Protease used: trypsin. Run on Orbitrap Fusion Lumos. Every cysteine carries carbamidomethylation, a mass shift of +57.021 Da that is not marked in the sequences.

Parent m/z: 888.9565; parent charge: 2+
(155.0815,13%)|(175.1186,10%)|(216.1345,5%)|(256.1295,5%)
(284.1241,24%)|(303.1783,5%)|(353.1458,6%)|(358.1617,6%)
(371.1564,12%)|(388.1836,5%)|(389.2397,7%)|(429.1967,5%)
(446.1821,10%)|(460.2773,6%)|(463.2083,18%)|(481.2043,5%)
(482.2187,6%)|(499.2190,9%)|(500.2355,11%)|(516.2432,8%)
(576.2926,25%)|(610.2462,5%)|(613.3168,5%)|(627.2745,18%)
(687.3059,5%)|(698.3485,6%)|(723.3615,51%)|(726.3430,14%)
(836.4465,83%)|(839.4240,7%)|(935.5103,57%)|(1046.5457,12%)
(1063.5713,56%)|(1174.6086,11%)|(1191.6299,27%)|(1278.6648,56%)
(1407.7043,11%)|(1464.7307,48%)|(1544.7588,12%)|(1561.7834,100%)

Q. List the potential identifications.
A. SKPGESQQVLFLCQR
Chance of being right: 99%
Competing matches: nothing close

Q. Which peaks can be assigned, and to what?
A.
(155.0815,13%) int(PG)|(175.1186,10%) y1|(216.1345,5%) b2|(256.1295,5%) none
(284.1241,24%) int(PGE)|(303.1783,5%) y2|(353.1458,6%) none|(358.1617,6%) none
(371.1564,12%) int(PGES)|(388.1836,5%) none|(389.2397,7%) none|(429.1967,5%) none
(446.1821,10%) y3-NH3|(460.2773,6%) none|(463.2083,18%) y3|(481.2043,5%) none
(482.2187,6%) none|(499.2190,9%) int(PGESQ)|(500.2355,11%) none|(516.2432,8%) none
(576.2926,25%) y4|(610.2462,5%) none|(613.3168,5%) none|(627.2745,18%) int(PGESQQ)
(687.3059,5%) none|(698.3485,6%) none|(723.3615,51%) y5|(726.3430,14%) none
(836.4465,83%) y6|(839.4240,7%) none|(935.5103,57%) y7|(1046.5457,12%) y8-NH3
(1063.5713,56%) y8|(1174.6086,11%) y9-NH3|(1191.6299,27%) y9|(1278.6648,56%) y10
(1407.7043,11%) y11|(1464.7307,48%) y12|(1544.7588,12%) y13-NH3|(1561.7834,100%) y13

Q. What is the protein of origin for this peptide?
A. Rhodanese domain-containing protein (g.17090, A0A1B6GW32, Cuerna arida), residues 136 to 150 (not unique: other genes encoding it, 1).

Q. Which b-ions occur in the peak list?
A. b2.

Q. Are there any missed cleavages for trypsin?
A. No missed cleavages.

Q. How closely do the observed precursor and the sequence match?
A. With a calculated m/z of 888.9567, the error comes to -0.2 ppm.